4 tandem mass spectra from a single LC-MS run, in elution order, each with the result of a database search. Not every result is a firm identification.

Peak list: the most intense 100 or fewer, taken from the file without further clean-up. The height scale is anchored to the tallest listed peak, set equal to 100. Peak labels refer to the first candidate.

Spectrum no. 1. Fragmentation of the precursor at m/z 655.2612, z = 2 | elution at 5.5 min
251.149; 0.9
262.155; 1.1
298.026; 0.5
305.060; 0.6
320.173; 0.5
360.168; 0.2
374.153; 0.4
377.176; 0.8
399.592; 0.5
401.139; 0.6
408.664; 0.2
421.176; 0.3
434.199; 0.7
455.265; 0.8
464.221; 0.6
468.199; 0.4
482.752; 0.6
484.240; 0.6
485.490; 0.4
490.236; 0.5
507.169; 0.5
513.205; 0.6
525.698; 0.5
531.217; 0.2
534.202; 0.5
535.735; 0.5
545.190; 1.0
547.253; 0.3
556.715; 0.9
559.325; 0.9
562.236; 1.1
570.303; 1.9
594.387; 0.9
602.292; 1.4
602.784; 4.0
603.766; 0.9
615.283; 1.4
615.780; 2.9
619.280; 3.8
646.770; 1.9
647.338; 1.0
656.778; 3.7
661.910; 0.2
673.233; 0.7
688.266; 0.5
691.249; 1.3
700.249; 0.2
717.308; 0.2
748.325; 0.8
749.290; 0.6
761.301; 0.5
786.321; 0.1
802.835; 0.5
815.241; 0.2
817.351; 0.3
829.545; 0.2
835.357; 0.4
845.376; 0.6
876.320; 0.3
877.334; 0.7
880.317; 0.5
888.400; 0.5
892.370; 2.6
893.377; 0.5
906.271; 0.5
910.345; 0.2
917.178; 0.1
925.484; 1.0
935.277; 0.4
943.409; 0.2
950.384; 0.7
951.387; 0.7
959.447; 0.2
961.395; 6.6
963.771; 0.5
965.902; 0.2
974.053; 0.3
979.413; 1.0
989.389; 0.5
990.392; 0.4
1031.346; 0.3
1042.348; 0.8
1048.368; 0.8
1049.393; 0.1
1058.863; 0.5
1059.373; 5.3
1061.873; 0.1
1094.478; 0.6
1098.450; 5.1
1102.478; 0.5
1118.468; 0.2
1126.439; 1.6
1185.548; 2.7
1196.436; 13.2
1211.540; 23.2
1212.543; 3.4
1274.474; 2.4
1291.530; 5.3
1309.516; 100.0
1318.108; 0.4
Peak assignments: 251.149 = b2 | 262.155 = y2 | 320.173 = b3-H3PO4 | 377.176 = y3 | 434.199 = y4 | 464.221 = b5-H3PO4 | 619.280 = y6 | 673.233 = b6-H2O | 691.249 = b6 | 748.325 = y7 | 817.351 = y8-H2O | 835.357 = y8 | 876.320 = b8 | 892.370 = y9 | 893.377 = y9 isotope | 950.384 = b10-H3PO4 | 951.387 = b10-H3PO4 isotope | 961.395 = y10-H3PO4 | 1031.346 = b10-NH3 | 1042.348 = y10-NH3 | 1048.368 = b10 | 1059.373 = y10 | 1098.450 = y11-H3PO4 | 1196.436 = y11 | 1309.516 = precursor
Peptide: LHS[+79.9663]GSEGQGDSR
Reliability: 85%
Theoretical neutral mass: 1308.5096 Da | Precursor mass error: -1.3 ppm | Intensity explained: 63% | Bond coverage: 9 of 11 | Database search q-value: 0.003

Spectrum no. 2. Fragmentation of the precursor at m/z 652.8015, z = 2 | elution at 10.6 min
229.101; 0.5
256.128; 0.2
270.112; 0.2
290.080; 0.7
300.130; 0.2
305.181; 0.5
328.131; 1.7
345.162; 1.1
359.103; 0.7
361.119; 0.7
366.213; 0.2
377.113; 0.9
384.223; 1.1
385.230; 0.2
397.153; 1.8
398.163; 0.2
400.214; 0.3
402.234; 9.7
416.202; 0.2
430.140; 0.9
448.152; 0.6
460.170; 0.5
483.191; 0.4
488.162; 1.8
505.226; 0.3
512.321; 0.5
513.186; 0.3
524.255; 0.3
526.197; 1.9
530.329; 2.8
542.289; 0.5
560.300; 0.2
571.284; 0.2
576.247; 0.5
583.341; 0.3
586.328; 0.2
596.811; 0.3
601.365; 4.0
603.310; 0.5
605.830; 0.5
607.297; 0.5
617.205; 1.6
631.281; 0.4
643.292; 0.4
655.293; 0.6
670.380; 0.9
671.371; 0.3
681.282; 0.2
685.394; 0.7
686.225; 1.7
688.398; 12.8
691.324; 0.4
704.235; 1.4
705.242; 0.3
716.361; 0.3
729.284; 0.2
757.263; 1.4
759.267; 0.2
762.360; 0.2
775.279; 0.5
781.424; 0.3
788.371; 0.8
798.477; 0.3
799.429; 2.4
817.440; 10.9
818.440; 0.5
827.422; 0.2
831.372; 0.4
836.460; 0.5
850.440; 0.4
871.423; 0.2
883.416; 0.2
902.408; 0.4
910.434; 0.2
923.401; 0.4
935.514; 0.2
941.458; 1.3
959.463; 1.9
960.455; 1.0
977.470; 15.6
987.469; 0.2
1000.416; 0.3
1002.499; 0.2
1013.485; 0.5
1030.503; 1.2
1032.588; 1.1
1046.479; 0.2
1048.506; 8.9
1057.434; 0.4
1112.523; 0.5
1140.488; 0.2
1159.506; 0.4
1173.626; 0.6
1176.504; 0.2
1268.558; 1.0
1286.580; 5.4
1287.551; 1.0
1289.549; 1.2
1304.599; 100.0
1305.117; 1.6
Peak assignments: 229.101 = a2 | 256.128 = int(PGT) | 290.080 = int(C[+57.0215]E) | 305.181 = y3 | 328.131 = b3 | 359.103 = int(C[+57.0215]ES-H2O) | 361.119 = int(AC[+57.0215]E) | 377.113 = int(C[+57.0215]ES) | 384.223 = y4-H2O | 385.230 = y4-H2O isotope | 400.214 = y8-H2O++ | 402.234 = y4 | 448.152 = int(AC[+57.0215]ES) | 460.170 = a4 | 488.162 = b4 | 512.321 = y5-H2O | 530.329 = y5 | 601.365 = y6 | 617.205 = b5 | 670.380 = y7-H2O | 671.371 = y7-NH3 | 686.225 = b6-H2O | 688.398 = y7 | 704.235 = b6 | 705.242 = b6 isotope | 757.263 = b7-H2O | 775.279 = b7 | 799.429 = y8-H2O | 817.440 = y8 | 818.440 = y8 isotope | 959.463 = y9-H2O | 977.470 = y9 | 1000.416 = b9 | 1030.503 = y10-H2O | 1048.506 = y10 | 1057.434 = b10 | 1140.488 = b11-H2O | 1304.599 = precursor
Peptide: C[+39.9949]IAC[+57.0215]ESAKPGTK
Reliability: 75%

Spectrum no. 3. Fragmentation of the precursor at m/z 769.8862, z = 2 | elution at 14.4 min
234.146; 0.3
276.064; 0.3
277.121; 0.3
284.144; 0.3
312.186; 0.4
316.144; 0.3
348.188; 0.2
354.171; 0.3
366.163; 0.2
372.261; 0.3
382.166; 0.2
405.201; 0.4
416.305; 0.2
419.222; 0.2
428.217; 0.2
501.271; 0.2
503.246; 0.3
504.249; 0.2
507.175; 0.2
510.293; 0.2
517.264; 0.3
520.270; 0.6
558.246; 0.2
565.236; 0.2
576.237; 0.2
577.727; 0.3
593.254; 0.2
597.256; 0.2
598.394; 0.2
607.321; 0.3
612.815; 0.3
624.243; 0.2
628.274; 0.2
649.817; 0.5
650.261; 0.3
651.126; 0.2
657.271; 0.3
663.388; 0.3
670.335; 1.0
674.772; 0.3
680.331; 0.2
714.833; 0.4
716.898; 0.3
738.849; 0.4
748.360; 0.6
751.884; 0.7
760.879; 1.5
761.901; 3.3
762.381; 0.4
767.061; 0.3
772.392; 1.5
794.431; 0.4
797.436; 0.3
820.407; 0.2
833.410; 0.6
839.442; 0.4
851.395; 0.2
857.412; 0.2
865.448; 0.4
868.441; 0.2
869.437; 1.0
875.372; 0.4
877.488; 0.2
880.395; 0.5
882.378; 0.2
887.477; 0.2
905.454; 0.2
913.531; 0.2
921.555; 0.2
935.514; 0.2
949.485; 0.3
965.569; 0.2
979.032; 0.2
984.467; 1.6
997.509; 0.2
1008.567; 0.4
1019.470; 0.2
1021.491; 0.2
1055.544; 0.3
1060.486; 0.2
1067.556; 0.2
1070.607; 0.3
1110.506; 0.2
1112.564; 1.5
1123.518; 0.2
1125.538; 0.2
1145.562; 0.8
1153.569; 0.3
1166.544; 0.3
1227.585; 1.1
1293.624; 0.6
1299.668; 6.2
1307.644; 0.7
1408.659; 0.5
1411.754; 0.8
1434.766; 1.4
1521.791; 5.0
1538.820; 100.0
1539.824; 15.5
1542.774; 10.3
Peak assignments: 234.146 = y2 | 312.186 = b3 | 348.188 = y3 | 419.222 = y4 | 503.246 = y5-NH3 | 504.249 = y5-NH3 isotope | 520.270 = y5 | 649.817 = y12++ | 670.335 = b6 | 760.879 = precursor-H2O++ | 833.410 = b7 | 869.437 = y8 | 984.467 = y9 | 1112.564 = y10 | 1227.585 = y11
Peptide: [+27.9949]-IVADKDYSVTANSK
Reliability: 40%

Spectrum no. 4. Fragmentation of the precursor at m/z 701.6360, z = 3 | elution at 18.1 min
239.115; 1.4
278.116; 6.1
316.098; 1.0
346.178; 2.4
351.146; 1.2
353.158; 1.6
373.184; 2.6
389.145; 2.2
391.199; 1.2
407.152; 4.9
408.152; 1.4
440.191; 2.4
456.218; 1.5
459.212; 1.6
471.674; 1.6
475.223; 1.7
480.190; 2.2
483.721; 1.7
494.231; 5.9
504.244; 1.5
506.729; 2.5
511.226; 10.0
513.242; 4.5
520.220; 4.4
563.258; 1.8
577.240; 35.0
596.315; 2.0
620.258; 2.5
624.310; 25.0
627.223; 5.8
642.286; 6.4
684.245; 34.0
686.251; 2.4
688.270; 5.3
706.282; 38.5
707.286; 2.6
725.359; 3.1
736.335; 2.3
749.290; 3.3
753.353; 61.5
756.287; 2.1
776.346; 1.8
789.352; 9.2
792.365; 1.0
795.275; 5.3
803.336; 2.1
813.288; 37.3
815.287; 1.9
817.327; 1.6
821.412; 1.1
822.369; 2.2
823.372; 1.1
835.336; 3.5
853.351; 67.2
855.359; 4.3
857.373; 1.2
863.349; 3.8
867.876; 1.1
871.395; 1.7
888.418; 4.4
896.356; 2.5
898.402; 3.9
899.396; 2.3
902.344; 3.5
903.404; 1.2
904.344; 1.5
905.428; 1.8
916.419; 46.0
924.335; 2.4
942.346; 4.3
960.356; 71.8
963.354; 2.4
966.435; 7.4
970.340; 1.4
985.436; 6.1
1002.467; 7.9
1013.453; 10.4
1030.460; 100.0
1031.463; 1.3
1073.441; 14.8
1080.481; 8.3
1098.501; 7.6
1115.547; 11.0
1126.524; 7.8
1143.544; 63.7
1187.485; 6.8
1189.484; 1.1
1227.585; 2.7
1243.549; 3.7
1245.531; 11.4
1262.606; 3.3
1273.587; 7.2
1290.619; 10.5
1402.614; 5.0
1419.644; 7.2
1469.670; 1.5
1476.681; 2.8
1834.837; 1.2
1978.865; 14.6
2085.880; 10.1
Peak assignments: 239.115 = b2 | 278.116 = int(YN) | 353.158 = b3 | 391.199 = int(YNI) | 407.152 = y6++ | 440.191 = b4 | 471.674 = y7-H2O++ | 504.244 = int(NIFE) | 506.729 = b9-H2O++ | 511.226 = b5 | 596.315 = a6 | 624.310 = b6 | 627.223 = y4 | 684.245 = y5 | 725.359 = a7 | 736.335 = b7-NH3 | 753.353 = b7 | 795.275 = y6-H2O | 813.288 = y6 | 888.418 = a8 | 898.402 = b8-H2O | 916.419 = b8 | 942.346 = y7-H2O | 960.356 = y7 | 1002.467 = a9 | 1030.460 = b9 | 1031.463 = b9 isotope | 1073.441 = y8 | 1115.547 = a10 | 1126.524 = b10-NH3 | 1143.544 = b10 | 1187.485 = y9 | 1273.587 = b11-NH3 | 1290.619 = b11 | 1419.644 = b12 | 1476.681 = b13
Peptide: THNSALEYNIFEGM[+31.9898]EC[+57.0215]R
Reliability: 90%
Theoretical neutral mass: 2101.8833 Da | Precursor mass error: +1.3 ppm | Intensity explained: 62% | Bond coverage: 12 of 16 | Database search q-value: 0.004

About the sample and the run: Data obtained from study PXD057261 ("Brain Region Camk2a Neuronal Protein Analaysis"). The sample material stems from Mus musculus. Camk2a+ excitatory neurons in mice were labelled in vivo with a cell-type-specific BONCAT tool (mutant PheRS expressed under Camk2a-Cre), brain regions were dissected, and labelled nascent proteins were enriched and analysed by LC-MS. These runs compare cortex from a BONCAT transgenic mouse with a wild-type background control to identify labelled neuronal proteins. The sample: extract: BONCAT-labelled protein enrichment (DBCO beads). Digest: trypsin. Data were collected on timsTOF Pro.